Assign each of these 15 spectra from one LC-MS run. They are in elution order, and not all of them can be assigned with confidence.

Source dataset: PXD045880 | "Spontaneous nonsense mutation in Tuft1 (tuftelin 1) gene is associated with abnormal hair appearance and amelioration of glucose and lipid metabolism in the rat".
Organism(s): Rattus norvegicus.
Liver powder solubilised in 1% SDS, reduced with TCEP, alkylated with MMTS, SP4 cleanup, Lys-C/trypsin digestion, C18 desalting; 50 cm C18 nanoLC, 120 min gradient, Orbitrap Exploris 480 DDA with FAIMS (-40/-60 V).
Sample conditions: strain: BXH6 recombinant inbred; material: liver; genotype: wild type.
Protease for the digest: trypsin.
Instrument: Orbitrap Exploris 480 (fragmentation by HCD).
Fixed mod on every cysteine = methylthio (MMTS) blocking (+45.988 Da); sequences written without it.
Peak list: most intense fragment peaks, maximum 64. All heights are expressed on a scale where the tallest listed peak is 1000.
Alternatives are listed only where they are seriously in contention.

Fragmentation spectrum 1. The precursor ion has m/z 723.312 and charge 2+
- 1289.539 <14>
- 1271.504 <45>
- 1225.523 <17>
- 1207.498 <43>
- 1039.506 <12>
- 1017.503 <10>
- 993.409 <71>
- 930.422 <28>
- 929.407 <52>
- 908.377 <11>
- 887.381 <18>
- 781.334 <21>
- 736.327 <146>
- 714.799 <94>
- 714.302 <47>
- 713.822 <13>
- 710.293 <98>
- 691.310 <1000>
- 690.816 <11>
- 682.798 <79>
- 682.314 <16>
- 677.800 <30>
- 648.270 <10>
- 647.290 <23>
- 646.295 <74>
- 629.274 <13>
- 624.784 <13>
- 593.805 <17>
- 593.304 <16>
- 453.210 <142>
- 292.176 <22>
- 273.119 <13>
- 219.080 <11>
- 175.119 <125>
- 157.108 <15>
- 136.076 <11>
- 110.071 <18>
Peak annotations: y1 +R (175.119), y3 +YD (453.210), y6 +APD (736.327), y8 +GD (908.377), b6 (710.293), b7 +A (781.334), b9 +PD (993.409), b11 +YD (1271.504), y1-H2O (157.108), y2-NH3 (273.119), y5-NH3 (648.270), b6-CH4SO (646.295), b9-CH4SO (929.407), b11-CH4SO (1207.498), a2 (292.176), precursor-CH4SO++ (691.310), precursor-H2O++ (714.302), precursor-NH3++ (714.799), Imm-Y (136.076)
Candidate: RYAM[Oxidation]GDAPDYDR (0.90)

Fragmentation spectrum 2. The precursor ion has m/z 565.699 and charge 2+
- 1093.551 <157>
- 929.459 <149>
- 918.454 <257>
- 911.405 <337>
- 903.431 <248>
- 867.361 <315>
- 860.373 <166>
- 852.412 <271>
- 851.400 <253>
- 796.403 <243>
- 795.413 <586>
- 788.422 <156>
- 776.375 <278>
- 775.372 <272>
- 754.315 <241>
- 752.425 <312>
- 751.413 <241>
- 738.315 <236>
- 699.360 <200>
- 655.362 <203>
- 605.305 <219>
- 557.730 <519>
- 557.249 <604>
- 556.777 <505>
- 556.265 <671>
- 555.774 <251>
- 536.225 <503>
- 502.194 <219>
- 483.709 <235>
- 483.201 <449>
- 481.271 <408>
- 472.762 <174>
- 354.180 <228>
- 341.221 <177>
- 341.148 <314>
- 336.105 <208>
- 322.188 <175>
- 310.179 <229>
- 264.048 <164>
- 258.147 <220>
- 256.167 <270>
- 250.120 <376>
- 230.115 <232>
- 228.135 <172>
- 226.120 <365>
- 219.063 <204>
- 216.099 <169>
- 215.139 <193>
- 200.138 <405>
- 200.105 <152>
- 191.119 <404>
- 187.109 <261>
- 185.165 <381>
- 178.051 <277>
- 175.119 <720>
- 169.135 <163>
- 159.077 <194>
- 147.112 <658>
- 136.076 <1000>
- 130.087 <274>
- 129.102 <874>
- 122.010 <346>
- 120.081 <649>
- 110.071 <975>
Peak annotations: y1 +R (175.119), y6 (738.315), y7 +E (867.361), b2 +NC (264.048)
Candidate: NCECQTQGR (0.90)

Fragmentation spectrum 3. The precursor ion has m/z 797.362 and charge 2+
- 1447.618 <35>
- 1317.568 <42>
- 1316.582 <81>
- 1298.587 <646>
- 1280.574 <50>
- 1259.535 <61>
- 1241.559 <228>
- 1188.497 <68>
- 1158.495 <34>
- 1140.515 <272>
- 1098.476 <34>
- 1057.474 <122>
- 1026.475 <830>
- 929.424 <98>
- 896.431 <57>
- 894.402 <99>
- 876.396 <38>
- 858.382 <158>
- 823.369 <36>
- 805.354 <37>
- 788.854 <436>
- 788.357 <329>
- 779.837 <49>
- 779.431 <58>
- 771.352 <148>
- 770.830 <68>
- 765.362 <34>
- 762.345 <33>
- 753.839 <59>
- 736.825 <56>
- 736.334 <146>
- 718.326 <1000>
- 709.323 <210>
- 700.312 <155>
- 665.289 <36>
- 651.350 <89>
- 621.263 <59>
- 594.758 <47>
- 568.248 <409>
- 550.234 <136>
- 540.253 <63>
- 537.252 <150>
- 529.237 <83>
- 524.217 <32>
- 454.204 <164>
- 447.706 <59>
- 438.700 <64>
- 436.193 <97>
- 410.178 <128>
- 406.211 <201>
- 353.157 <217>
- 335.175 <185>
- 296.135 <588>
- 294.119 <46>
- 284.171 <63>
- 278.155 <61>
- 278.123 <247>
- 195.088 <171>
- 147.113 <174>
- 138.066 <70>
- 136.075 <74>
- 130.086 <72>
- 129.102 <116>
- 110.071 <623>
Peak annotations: y1 +K (147.113), y2 +M (278.155), y3 +G (335.175), y4 +A (406.211), y5 +M (537.252), y6 +Y (700.312), y7 +A (771.352), y8 +S (858.382), y9 +A (929.424), y10 +P (1026.475), y11 +N (1140.515), y12 +T (1241.559), y13 +G (1298.587), y14++ +H (718.326), y15++ +A (753.839), b3 +SAH (296.135), b4 +G (353.157), b5 +T (454.204), b6 +N (568.248), b7 +P (665.289), b8 +A (736.334), b9 +S (823.369), b10 +A (894.402), b10++ (447.706), b11 +Y (1057.474), b11++ (529.237), b12 +M (1188.497), b12++ (594.758), b13 +A (1259.535), b14 +G (1316.582), b15 +M (1447.618), y1-H2O (129.102), y1-NH3 (130.086), y13-H2O (1280.574), y14-H2O++ (709.323), b3-H2O (278.123), b5-H2O (436.193), b6-H2O (550.234), b9-H2O (805.354), b10-H2O (876.396), b10-H2O++ (438.700), b13-H2O++ (621.263), a6 (540.253), precursor-H2O++ (788.357), precursor-NH3++ (788.854), int. HG (195.088), int. HGTN (410.178), Imm-H (110.071), Imm-Y (136.075)
Candidate: SAHGTNPASAYMAGMK (0.99)

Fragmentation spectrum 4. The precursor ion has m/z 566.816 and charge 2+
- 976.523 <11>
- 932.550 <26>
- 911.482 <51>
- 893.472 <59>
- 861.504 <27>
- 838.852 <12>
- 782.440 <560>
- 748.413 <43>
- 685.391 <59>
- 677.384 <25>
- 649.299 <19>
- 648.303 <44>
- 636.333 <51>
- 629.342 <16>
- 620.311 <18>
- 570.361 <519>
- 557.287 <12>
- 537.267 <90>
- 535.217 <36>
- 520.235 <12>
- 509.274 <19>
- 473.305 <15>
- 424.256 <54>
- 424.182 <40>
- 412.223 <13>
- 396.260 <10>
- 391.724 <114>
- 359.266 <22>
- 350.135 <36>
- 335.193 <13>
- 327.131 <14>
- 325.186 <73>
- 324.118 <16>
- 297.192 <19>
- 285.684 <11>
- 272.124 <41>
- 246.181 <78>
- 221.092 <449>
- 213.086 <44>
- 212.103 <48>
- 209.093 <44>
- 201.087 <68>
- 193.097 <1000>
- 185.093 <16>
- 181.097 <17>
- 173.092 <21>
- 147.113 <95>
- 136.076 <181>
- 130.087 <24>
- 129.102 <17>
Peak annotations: y1 +K (147.113), y3 +ST (335.193), y7 (677.384), y8 +A (748.413), y9 +L (861.504), b2 +AE (201.087), b3 +A (272.124), y1-H2O (129.102), y1-NH3 (130.087), a2 (173.092)
Candidate: AEALASAIASTK (0.90)

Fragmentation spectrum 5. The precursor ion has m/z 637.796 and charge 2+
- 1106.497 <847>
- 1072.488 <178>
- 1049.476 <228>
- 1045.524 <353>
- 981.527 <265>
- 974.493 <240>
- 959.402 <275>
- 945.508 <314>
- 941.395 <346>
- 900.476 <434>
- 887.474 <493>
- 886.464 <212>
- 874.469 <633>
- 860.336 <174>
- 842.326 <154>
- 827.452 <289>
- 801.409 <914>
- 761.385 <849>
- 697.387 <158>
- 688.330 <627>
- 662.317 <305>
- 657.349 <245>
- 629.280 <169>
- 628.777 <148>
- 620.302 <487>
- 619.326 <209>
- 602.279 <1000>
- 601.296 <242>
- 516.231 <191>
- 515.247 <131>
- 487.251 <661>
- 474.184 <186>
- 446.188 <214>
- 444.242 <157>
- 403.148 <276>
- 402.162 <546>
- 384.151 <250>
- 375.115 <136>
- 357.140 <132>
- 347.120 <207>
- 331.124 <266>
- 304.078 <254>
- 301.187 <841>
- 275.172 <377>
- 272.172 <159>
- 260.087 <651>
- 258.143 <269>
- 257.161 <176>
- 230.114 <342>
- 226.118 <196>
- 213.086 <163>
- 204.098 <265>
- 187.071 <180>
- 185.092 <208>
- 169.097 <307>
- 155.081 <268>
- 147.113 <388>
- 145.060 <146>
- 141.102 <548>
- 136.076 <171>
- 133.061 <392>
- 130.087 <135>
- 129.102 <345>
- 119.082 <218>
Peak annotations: y1 +K (147.113), y2 +Q (275.172), y4 +PD (487.251), y5 +N (601.296), y6 +S (688.330), y7 +L (801.409), y8 +V (900.476), y9 +C (1049.476), y10 +G (1106.497), y11++ +P (602.279), b2 +AP (169.097), b3 +G (226.118), b4 +C (375.115), b5 +V (474.184), y1-H2O (129.102), y1-NH3 (130.087), y2-H2O (257.161), y2-NH3 (258.143), a2 (141.102), a4 (347.120), a5 (446.188), precursor-NH3++ (629.280), int. PGC (304.078), int. PGCV (403.148), int. PGCVL (516.231)
Candidate: APGCVLSNPDQK (0.99)

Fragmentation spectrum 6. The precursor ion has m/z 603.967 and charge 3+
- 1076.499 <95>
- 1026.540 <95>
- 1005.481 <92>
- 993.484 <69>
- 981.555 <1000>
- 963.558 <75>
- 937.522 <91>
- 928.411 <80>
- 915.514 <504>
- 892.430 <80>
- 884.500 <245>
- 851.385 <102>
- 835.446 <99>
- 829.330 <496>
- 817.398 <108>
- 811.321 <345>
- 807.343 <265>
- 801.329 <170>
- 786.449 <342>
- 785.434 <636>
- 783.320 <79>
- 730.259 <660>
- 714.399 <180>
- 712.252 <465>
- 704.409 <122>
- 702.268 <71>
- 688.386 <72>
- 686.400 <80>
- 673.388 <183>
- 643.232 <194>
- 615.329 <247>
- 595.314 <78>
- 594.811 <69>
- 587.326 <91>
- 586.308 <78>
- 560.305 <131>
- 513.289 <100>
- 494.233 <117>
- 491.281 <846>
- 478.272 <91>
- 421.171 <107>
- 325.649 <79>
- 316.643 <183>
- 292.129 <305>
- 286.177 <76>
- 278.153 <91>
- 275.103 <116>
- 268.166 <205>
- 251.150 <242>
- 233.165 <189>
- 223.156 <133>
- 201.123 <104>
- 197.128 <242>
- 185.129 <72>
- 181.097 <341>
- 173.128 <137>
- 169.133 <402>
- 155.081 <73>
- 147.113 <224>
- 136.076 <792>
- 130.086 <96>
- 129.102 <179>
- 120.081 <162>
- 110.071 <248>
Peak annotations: y1 +K (147.113), y2 +M (278.153), y4 +TV (478.272), y5 +H (615.329), y6 +V (714.399), y7 +A (785.434), y8 +V (884.500), y9 +P (981.555), y9++ (491.281), b2 +HL (251.150), b5 +EGG (494.233), b6 +C (643.232), b7 +S (730.259), b8 +V (829.330), y1-H2O (129.102), y1-NH3 (130.086), b7-H2O (712.252), b8-H2O (811.321), a2 (223.156), a7 (702.268), int. VP-CO (169.133), int. TV-CO (173.128), int. VP (197.128), int. TV (201.123), int. PVA (268.166), Imm-H (110.071)
Candidate: HLEGGCSVPVAVHTVMK (0.99)

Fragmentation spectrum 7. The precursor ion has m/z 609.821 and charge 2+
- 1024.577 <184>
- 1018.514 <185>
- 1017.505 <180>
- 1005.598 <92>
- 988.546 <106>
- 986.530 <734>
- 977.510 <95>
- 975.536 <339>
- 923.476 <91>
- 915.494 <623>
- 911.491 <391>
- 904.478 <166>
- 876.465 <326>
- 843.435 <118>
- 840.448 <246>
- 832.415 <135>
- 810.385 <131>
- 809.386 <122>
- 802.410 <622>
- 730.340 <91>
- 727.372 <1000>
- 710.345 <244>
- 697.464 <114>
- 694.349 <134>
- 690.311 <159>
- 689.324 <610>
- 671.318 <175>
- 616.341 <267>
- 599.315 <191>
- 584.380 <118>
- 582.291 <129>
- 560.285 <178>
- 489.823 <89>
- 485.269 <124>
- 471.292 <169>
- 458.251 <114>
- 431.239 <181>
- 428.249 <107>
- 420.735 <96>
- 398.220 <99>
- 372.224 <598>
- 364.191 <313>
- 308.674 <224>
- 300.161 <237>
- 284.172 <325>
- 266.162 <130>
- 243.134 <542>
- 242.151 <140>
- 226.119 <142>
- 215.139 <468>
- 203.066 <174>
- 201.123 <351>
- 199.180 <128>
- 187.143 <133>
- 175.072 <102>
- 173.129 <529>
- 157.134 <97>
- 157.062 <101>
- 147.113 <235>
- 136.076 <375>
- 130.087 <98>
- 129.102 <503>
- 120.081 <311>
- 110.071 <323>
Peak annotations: y1 +K (147.113), y8 (904.478), y9 +N (1018.514), b2 +TV (201.123), y1-H2O (129.102), y1-NH3 (130.087), a2 (173.129), Imm-F (120.081)
Candidate: TVNPFLADVDK (0.90)

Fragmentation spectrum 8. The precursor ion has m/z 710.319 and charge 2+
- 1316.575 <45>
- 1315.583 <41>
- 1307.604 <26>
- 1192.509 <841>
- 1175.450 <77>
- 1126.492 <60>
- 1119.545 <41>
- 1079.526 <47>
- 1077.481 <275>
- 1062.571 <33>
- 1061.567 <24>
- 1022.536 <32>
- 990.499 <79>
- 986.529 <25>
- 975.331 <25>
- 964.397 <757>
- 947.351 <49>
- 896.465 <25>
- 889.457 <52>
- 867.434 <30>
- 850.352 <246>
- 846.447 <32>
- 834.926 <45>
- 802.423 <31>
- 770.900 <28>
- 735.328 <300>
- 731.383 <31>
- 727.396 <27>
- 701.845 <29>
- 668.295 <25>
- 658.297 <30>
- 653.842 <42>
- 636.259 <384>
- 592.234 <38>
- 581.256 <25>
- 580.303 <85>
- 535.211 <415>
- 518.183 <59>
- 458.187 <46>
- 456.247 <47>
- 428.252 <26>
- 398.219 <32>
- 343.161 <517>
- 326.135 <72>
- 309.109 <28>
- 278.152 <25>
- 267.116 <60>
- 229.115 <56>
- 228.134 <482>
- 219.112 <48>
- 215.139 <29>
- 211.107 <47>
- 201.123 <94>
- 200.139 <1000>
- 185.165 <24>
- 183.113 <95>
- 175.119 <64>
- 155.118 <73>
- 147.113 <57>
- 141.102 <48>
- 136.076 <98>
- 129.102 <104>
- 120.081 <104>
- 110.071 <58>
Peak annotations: y1 +R (175.119), y4 +PNC (535.211), y5 +T (636.259), y6 +V (735.328), y7 +D (850.352), y8 +N (964.397), y9 +I (1077.481), y10 +D (1192.509), b2 +NI (228.134), b3 +D (343.161), b4 +I (456.247), y4-NH3 (518.183), b2-NH3 (211.107), b3-NH3 (326.135), b6-NH3 (668.295), a2 (200.139), a4 (428.252), int. VT-H2O (183.113), int. VT (201.123), int. DIND (458.187)
Candidate: NIDINDVTPNCR (0.99)

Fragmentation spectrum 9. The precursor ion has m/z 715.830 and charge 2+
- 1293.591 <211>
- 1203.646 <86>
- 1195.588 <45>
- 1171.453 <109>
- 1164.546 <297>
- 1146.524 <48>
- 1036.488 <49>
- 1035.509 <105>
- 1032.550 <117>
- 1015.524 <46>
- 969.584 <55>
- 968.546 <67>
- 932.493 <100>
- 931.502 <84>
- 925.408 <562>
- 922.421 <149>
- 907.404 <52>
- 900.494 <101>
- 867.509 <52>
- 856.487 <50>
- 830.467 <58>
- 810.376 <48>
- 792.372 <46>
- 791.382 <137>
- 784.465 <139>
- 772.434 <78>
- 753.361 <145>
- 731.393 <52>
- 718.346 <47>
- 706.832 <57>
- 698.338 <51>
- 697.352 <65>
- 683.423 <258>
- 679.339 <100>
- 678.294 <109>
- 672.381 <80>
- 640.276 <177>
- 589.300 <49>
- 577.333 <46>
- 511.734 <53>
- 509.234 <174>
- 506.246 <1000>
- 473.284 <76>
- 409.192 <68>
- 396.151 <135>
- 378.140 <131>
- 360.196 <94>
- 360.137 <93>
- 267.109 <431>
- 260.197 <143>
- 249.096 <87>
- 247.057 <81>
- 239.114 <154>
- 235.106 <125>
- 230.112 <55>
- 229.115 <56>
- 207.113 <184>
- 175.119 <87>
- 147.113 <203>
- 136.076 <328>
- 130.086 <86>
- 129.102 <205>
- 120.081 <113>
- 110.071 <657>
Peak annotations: y1 +K (147.113), y2 +L (260.197), y3 +C (409.192), y4 +P (506.246), y6 +GD (678.294), y7 +L (791.382), y8 +M (922.421), y9 +L (1035.509), y10 +E (1164.546), y11 +E (1293.591), b2 +HE (267.109), b3 +E (396.151), b4 +L (509.234), b5 +M (640.276), b6 +L (753.361), b7 +G (810.376), b8 +D (925.408), b9++ +P (511.734), b10 +C (1171.453), y1-H2O (129.102), y1-NH3 (130.086), y10-H2O (1146.524), b2-H2O (249.096), b3-H2O (378.140), b7-H2O (792.372), b8-H2O (907.404), a2 (239.114), int. PC (247.057), Imm-H (110.071)
Candidate: HEELMLGDPCLK (0.99)
Likely co-fragmented peptide: SFYTM[Oxidation]TPLLGQR, 2+, precursor 715.36. Ions: y1 (175.119), b2 (235.106), y4 (473.284), y6 (683.423), y7 (784.465), y8 (931.502), y9 (1032.550)

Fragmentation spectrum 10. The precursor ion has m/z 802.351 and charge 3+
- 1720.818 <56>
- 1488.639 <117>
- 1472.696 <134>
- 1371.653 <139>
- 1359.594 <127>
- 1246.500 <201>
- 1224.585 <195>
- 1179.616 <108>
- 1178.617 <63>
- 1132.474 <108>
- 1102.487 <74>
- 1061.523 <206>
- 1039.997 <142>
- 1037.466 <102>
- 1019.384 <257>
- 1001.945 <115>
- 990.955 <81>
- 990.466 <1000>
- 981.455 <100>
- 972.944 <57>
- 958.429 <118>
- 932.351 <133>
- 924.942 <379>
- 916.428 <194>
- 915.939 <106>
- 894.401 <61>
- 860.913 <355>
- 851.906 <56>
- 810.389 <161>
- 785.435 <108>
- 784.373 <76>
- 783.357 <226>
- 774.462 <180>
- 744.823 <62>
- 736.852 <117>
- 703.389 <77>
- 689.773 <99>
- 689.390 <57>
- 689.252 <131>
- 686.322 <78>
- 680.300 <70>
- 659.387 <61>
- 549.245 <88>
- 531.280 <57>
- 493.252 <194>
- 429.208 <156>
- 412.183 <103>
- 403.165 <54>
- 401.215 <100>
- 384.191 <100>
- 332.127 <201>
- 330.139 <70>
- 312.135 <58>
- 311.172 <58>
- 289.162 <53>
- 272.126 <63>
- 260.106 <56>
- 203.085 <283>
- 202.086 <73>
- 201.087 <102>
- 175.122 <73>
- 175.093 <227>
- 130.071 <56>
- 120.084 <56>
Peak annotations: y1 +R (175.122), y5 (549.245), y7 +PH (783.357), y8 +C (932.351), y9 +S (1019.384), y10 +L (1132.474), y11 +N (1246.500), y12 +L (1359.594), y12++ (680.300), y13 +E (1488.639), y13++ (744.823), y16++ +DAL (894.401), y18++ +GA (958.429), y19++ +S (1001.945), y20++ +A (1037.466), b2 +MA (203.085), b3 +E (332.127), b4 +A (403.165), a2 (175.093), int. AEA (272.126)
Candidate: MAEASGADALELNLSCPHGMGER (0.99)

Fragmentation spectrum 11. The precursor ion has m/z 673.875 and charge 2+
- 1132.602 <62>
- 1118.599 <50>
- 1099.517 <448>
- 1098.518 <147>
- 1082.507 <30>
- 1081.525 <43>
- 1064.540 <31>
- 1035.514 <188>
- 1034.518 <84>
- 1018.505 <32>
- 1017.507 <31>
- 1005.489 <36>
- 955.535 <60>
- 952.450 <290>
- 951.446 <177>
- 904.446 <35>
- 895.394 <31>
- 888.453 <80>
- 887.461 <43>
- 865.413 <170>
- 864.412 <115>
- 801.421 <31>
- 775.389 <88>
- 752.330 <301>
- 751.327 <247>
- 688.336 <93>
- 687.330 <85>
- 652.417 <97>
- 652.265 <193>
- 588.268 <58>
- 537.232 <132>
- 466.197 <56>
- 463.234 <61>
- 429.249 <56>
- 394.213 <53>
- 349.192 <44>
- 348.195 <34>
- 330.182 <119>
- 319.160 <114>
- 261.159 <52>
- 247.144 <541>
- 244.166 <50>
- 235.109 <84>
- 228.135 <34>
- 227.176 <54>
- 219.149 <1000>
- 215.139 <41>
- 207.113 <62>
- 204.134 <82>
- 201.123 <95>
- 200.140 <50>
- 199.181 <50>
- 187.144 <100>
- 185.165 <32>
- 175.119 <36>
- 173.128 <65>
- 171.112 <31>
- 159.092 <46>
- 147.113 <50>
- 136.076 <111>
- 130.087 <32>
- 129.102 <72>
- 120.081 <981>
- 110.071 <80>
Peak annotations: none
Candidate: no confident match

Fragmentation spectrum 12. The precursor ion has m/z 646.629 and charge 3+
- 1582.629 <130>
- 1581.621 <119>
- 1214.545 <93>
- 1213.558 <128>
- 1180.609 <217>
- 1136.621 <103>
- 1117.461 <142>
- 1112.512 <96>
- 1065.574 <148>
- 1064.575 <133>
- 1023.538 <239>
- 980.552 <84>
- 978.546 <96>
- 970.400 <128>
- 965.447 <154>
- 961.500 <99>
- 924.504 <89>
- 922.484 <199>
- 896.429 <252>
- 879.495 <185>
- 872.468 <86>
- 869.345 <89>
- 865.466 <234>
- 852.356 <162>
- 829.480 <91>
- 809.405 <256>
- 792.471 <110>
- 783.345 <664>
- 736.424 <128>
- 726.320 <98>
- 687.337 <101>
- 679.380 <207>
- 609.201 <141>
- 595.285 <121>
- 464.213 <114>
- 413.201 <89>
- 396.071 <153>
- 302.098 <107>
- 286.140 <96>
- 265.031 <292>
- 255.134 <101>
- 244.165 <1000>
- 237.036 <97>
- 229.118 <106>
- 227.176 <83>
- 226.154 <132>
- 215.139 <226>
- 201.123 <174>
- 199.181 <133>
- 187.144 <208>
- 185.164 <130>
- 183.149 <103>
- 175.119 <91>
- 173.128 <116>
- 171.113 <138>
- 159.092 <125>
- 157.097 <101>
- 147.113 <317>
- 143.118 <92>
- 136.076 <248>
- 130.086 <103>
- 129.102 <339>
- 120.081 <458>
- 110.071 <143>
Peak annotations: y1 +K (147.113), y2 +P (244.165), y7 (852.356), y8 +I (965.447), y9 +F (1112.512), y10 +T (1213.558), b2 +IG (171.113), b3 +D (286.140), y1-H2O (129.102), y1-NH3 (130.086), y2-H2O (226.154), a2 (143.118), int. GDE (302.098), Imm-F (120.081), Imm-Y (136.076)
Candidate: IGDEYFTFITDCKDPK (0.99)
Likely co-fragmented peptide: GVLTLSFELADK, 2+, precursor 646.86. Ions: b2 (157.097), y7 (809.405), y8 (922.484), y9 (1023.538), y10 (1136.621)

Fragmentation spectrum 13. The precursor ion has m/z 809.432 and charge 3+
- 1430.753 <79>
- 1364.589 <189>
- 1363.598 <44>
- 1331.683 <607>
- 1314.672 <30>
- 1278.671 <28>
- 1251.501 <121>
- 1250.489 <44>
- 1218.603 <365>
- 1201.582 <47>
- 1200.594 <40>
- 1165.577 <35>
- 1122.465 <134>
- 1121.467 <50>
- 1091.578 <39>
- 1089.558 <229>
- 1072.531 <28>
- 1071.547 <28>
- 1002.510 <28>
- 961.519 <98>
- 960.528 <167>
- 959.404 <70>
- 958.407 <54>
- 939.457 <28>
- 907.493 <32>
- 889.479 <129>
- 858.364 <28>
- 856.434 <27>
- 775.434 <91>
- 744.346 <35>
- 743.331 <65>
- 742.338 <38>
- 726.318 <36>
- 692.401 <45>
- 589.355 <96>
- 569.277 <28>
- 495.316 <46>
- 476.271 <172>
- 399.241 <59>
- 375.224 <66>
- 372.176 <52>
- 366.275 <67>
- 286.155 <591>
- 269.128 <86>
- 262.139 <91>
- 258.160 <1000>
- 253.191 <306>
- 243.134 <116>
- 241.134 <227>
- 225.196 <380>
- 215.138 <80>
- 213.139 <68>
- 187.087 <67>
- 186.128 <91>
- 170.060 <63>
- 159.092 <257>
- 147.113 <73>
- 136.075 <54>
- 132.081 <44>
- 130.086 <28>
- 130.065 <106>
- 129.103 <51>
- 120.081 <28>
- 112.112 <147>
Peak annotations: y1 +K (147.113), y6 (692.401), y8 +TN (907.493), b2 +LE (243.134), b6 (742.338), b8 +LF (1002.510), b9 +Y (1165.577), b10 +L (1278.671), y1-H2O (129.103), y1-NH3 (130.086), y8-H2O (889.479), a2 (215.138), Imm-F (120.081), Imm-Y (136.075)
Candidate: LEAYQHLFYLLQTNPTYLAK (0.50); else anything else (0.50)

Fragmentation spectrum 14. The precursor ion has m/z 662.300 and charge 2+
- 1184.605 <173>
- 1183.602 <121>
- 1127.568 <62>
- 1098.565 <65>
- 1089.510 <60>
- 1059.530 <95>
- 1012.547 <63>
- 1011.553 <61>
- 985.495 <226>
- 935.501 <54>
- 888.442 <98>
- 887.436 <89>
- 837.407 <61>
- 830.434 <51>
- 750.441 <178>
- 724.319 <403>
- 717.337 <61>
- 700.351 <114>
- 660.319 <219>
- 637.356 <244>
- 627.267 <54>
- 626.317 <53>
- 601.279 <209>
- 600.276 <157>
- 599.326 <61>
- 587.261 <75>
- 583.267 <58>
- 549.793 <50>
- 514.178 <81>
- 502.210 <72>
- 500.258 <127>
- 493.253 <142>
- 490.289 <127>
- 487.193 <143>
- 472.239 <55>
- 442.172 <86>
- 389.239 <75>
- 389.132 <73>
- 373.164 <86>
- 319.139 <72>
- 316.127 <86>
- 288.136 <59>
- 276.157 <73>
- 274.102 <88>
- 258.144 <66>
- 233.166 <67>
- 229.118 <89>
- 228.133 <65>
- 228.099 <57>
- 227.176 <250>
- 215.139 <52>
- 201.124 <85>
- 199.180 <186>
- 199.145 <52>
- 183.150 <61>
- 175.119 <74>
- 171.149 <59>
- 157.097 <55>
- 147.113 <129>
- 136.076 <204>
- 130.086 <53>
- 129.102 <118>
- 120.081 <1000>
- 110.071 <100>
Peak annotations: y1 +K (147.113), y4 +CM[Oxidation]A (514.178), y5 +I (627.267), y6 +P (724.319), y7 +L (837.407), b3 +[Gln->pyro-Glu]-QGF (316.127), b5 +GN (487.193), b6 +L (600.276), y1-H2O (129.102), y1-NH3 (130.086), y2-NH3 (201.124), y6-CH4SO (660.319), a3 (288.136), int. FGN (319.139), Imm-F (120.081)
Candidate: [Gln->pyro-Glu]-QGFGNLPICM[Oxidation]AK (0.99)
Likely co-fragmented peptide: LDSGEVVVGDGGFLFTLEK, 3+, precursor 661.35. Ions: b2 (229.118), y2 (276.157), y3 (389.239), y4 (490.289), b6 (601.279), y5 (637.356), b7 (700.351), y6 (750.441), y9 (1011.553), y11 (1183.602)

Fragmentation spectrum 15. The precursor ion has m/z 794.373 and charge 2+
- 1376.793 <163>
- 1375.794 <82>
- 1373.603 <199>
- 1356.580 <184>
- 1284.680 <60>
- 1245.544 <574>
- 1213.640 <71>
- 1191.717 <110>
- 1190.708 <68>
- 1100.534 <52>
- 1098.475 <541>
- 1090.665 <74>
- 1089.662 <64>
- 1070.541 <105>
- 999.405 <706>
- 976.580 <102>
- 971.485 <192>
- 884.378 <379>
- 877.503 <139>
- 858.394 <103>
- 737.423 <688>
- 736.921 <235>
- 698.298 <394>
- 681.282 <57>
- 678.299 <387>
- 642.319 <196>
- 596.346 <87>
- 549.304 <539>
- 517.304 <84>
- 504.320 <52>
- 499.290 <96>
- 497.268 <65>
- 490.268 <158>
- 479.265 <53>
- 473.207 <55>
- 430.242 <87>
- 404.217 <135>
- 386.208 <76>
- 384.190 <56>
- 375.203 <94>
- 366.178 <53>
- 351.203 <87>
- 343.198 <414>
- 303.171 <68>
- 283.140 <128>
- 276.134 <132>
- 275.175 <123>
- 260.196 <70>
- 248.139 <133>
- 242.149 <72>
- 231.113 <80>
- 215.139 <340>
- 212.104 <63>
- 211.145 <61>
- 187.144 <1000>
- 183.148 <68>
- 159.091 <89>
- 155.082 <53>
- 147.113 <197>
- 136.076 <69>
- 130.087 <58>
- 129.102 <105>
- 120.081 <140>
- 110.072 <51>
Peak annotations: y1 +K (147.113), y3 +GF (351.203), y5 +PT (549.304), y6 +C (698.298), y7 +W (884.378), y8 +D (999.405), y9 +V (1098.475), y10 +F (1245.544), y11 +Q (1373.603), b2 +TI (215.139), b3 +Q (343.198), b4 +F (490.268), y1-H2O (129.102), y1-NH3 (130.087), y11-NH3 (1356.580), y11-H2O++ (678.299), a2 (187.144), int. IQ (242.149), int. QF-CO (248.139), int. QF (276.134), int. QFV (375.203), Imm-F (120.081), Imm-W (159.091)
Candidate: TIQFVDWCPTGFK (0.99)